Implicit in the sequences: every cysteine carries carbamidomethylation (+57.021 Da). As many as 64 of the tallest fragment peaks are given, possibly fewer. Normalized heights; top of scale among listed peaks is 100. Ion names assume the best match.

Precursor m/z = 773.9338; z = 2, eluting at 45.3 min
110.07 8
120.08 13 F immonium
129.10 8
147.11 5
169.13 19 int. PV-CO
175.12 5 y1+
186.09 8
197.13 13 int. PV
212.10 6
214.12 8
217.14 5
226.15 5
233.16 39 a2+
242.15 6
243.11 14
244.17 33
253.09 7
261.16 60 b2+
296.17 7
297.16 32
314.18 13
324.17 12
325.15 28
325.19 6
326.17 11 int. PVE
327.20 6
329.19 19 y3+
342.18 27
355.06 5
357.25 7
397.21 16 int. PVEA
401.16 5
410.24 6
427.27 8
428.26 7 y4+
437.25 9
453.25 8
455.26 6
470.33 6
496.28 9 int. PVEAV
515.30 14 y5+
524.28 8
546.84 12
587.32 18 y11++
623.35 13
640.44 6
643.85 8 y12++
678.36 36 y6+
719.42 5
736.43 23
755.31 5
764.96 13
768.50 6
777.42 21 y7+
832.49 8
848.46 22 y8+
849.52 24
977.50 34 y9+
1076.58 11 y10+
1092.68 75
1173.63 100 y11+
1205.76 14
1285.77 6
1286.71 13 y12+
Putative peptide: FLLPVEAVYSVPGR [very high]
Modified residues: none | Precursor mass error: -1.6 ppm | Intensity explained: 48% | From protein: Elongation factor Tu, mitochondrial (TUFM, P49411) | Protein positions: 261-274 | Neutral mass: 1545.853 Da

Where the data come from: The biological source of the sample is Homo sapiens. Experimental condition: run type: fraction series; strain: Hep3B; material: cells; health: hepatocellular carcinoma; method: Q Exactive, data-dependent LC-MS/MS; fraction: fraction 18. MS/MS fragmentation: HCD.